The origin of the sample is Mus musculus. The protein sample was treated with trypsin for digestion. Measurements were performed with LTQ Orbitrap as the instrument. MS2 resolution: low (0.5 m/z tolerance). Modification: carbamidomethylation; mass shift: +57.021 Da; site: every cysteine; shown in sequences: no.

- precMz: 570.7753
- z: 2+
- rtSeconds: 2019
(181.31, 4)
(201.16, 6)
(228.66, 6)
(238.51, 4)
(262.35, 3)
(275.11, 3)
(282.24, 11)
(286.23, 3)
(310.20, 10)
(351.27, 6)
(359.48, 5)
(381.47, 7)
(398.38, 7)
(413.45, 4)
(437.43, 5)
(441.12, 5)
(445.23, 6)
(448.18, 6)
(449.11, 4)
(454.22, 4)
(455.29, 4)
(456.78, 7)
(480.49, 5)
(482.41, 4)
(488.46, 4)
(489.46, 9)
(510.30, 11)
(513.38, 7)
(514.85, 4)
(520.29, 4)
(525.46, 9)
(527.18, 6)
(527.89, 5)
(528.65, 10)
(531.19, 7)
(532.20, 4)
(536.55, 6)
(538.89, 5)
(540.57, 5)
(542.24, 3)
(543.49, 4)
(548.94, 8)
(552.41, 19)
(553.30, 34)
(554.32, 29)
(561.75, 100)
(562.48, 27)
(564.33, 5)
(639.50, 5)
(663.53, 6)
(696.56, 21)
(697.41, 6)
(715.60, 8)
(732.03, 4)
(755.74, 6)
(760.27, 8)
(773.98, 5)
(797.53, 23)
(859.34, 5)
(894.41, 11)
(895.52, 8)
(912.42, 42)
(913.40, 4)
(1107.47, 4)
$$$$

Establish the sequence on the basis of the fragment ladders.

Since the precursor at m/z 570.7753 has charge 2+, its neutral mass is 1139.536 Da.

The y ions, taken from the C-terminus, build up from water plus a proton (19.018):
y(n) 181.31: +162.29 = a stretch that the mass alone does not identify
y(n) 282.24: +100.93 = T
y(n) 381.47: +99.23 = V
y(n) 510.30: +128.83 = E
y(n) 639.50: +129.20 = E
y(n) 696.56: +57.06 = G
y(n) 797.53: +100.97 = T
y(n) 912.42: +114.89 = D
End of the y ladder to MH+: 228.12 = a gap, perhaps D + L/I, or E + V, or M + P, or N + N

b-ion ladder, read starting at the N-terminus, from a single proton (1.007):
b(n) 445.23: +444.22 = a stretch that the mass alone does not identify
b(n) 760.27: +315.04 = a gap, perhaps E + W
b(n) 859.34: +99.07 = V
Taking water and the last b ion from MH+ leaves 263.19 = a stretch that the mass alone does not identify

These singly charged ions give only part of the sequence: <gap 228.12>DTGEEVT<gap 162.29>.

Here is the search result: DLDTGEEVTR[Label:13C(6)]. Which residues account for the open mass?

228.12 Da is DL, whose residues add up to 228.111.
162.29 Da is R[Label:13C(6)], whose residues add up to 162.121.
Peptide mass: 1139.540 Da (calculated).

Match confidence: 0.99
Ions assigned: {"p-H2O^2": 561.75, "y8": 912.42, "y7": 797.53, "y6": 696.56, "y2": 282.24, "y8-H2O": 894.41, "y4": 510.30, "b7": 760.27, "y3": 381.47, "b4": 445.23, "a2": 201.16, "y6 iso1": 697.41, "b8": 859.34, "y5": 639.50, "y1": 181.31, "y8 iso1": 913.40}